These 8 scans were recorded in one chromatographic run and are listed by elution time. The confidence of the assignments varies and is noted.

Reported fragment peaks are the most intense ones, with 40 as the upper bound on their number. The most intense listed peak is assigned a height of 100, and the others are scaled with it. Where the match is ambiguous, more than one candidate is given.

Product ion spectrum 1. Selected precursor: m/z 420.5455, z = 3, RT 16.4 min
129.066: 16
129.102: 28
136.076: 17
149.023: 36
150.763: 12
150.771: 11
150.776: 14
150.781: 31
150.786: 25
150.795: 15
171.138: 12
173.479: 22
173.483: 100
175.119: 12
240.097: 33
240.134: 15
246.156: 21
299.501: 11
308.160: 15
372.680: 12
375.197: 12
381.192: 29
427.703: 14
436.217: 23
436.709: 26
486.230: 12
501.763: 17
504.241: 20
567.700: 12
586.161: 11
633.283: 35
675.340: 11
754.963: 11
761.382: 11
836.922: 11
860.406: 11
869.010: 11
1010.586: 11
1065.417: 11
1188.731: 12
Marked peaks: 175.119 = y1+, 246.156 = y2+, 375.197 = y3+, 504.241 = y4+, 633.283 = y5+, 761.382 = y6+, 381.192 = y6++, 501.763 = y8++, 486.230 = y4-H2O+, 372.680 = y6-NH3++, 436.217 = y7-H2O++, 436.709 = y7-NH3++, 240.097 = b2-H2O+
Interpretation: EQLQKEEEAR
Confidence in the match: 0.99
Lower-ranked matches: nothing close
PTMs: none
Calculated monoisotopic mass: 1258.6153 Da
Protein: RimM N-terminal domain-containing protein (CHLRE_03g191950v5, A0A2K3DYE1)
Protein positions: 327-336
Species: Chlamydomonas reinhardtii
Stretches of unproven order: E1-Q2, L3-Q4

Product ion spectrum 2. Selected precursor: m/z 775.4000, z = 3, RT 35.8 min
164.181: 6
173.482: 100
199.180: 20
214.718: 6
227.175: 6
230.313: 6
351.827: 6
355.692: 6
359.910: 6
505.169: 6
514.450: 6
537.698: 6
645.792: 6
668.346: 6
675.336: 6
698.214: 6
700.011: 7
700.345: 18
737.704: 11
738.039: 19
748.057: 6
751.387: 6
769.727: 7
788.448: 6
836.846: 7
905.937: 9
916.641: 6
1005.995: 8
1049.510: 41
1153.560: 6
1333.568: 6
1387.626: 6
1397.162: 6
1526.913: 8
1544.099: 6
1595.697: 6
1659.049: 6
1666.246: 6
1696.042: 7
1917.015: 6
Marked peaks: 668.346 = y5+, 905.937 = y15++, 1005.995 = y17++, 1049.510 = y18++, 700.011 = y18+++, 737.704 = y19+++, 227.175 = b2+, 199.180 = a2+, 769.727 = precursor-NH3+++, 738.039 = y19+++ isotope
Interpretation: IISSIEQKEEAKGNEEHVQR
Confidence in the match: 0.60
Lower-ranked matches: nothing close

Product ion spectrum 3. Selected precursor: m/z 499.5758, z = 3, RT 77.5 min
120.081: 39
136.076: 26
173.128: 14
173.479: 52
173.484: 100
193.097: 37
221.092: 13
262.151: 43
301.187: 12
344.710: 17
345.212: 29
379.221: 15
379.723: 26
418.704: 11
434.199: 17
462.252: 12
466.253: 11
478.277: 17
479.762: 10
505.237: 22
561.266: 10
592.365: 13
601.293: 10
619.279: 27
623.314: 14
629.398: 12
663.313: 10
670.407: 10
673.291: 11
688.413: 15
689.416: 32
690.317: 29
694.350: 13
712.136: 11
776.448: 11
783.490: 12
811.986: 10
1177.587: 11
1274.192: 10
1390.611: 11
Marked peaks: 262.151 = y2+, 434.199 = y4+, 505.237 = y5+, 619.279 = y6+, 690.317 = y7+, 561.266 = b5+, 673.291 = y7-NH3+, 120.081 = imm(F)
Interpretation: FGNELFVANAGDSR
Confidence in the match: 0.90
Lower-ranked matches: nothing close
PTMs: none
Calculated monoisotopic mass: 1495.7056 Da
Protein: protein-serine/threonine phosphatase (CHLRE_09g410600v5, A8J4N7)
Protein positions: 189-202
Species: Chlamydomonas reinhardtii
Stretches of unproven order: F1-L5, F6-V7, G11-D12, S13-R14

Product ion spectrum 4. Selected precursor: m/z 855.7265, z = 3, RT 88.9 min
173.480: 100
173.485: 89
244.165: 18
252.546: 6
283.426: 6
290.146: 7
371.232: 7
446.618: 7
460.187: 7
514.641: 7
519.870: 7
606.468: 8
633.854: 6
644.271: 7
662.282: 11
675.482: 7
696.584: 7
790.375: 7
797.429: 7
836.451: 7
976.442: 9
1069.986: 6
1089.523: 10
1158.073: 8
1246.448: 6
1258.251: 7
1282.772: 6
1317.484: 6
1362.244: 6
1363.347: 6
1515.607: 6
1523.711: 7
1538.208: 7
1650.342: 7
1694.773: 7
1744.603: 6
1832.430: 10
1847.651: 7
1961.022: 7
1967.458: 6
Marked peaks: 244.165 = y2+, 790.375 = y7+, 976.442 = y9+, 1089.523 = y10+, 662.282 = b6+, 644.271 = b6-H2O+
Interpretation: LDQGM[+15.9949]TPSQASC[+57.0215]ALLDAC[+57.0215]LASDPK
Confidence in the match: 0.60
Lower-ranked matches: nothing close

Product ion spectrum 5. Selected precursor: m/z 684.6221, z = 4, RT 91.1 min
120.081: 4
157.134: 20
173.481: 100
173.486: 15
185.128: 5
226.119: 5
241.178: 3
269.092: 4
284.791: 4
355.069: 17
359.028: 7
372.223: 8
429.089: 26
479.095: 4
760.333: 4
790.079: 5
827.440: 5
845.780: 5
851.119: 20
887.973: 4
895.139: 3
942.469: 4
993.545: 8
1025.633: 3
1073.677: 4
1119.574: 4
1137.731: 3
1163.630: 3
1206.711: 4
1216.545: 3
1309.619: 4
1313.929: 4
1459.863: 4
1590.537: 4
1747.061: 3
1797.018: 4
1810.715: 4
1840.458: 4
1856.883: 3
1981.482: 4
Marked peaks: 372.223 = y3+, 1025.633 = y9+, 887.973 = y16++, 827.440 = y22+++, 851.119 = y23+++, 185.128 = b2+, 157.134 = a2+
Interpretation: AIAIMNHPIPNTDNAHSVQIILPQK
Confidence in the match: 0.60
Lower-ranked matches: nothing close

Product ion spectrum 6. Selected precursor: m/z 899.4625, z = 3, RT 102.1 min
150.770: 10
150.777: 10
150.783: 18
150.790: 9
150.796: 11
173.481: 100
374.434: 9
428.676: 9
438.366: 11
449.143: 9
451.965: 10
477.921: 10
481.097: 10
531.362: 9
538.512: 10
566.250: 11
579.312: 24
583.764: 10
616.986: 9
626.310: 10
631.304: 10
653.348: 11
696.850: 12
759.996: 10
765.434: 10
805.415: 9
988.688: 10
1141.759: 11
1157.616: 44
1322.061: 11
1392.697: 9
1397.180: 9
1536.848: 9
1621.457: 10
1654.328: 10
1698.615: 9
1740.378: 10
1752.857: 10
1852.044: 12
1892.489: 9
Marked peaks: 1157.616 = y11+, 579.312 = y11++, 583.764 = b10++, 1392.697 = b12+, 696.850 = b12++, 631.304 = b11-H2O++
Interpretation: RLYEM[+15.9949]QANGSLLFPAINVNDSVTK
Confidence in the match: 0.60
Lower-ranked matches: nothing close

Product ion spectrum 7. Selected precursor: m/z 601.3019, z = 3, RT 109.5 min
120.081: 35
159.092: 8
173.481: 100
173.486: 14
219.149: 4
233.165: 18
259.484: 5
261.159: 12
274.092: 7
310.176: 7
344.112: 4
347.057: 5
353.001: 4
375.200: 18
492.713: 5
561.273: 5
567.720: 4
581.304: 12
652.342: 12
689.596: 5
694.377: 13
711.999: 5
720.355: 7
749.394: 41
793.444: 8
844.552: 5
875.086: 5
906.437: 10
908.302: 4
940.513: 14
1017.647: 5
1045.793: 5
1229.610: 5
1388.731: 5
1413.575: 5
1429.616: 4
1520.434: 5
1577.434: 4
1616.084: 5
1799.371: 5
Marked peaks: 581.304 = y5+, 652.342 = y6+, 749.394 = y7+, 375.200 = y7++, 720.355 = b6+, 906.437 = b7+, 120.081 = imm(F), 159.092 = imm(W)
Interpretation: KYDLEAWFPASATFR
Confidence in the match: 0.90
Lower-ranked matches: nothing close
PTMs: none
Calculated monoisotopic mass: 1800.8835 Da
Protein: serine--tRNA ligase (CHLRE_03g189400v5, A8IRT6)
Protein positions: 346-360
Species: Chlamydomonas reinhardtii
Stretches of unproven order: K1-A6, S11-R15

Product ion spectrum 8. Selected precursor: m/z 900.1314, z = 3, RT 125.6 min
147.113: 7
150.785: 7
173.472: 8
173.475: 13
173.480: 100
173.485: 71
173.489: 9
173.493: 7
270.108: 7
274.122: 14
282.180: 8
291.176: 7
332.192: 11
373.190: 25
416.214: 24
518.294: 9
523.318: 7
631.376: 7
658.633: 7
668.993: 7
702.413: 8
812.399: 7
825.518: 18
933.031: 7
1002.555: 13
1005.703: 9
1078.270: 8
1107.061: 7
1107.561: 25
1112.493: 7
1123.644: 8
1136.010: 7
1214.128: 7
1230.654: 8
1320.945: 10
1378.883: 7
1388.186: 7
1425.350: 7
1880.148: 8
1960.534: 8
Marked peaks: 147.113 = y1+, 332.192 = y4+, 518.294 = y6+, 631.376 = y7+, 702.413 = y8+, 1002.555 = y11+, 1107.061 = y23++, 274.122 = b2+, 373.190 = b3+, 812.399 = b8+, 270.108 = int. PGD
Interpretation: IC[+57.0215]VLPGDGIGPEIM[+15.9949]EVATQALSVAGGK
Confidence in the match: 0.90
Lower-ranked matches: nothing close
PTMs: carbamidomethylation on C2 and oxidation on M14
Calculated monoisotopic mass: 2697.3717 Da
Protein: 3-isopropylmalate dehydrogenase (CHLRE_07g325400v5, A8I7N8)
Protein positions: 45-71
Species: Chlamydomonas reinhardtii
Stretches of unproven order: I1-C2, P5-G8, I9-V16, A17-Q19, S22-V23, A24-G26

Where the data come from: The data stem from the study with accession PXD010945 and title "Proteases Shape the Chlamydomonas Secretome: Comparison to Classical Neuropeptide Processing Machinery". The biological material was derived from Chlamydomonas reinhardtii. Enzymatic digestion was performed using trypsin. Note that the data were acquired on Orbitrap Fusion with HCD fragmentation.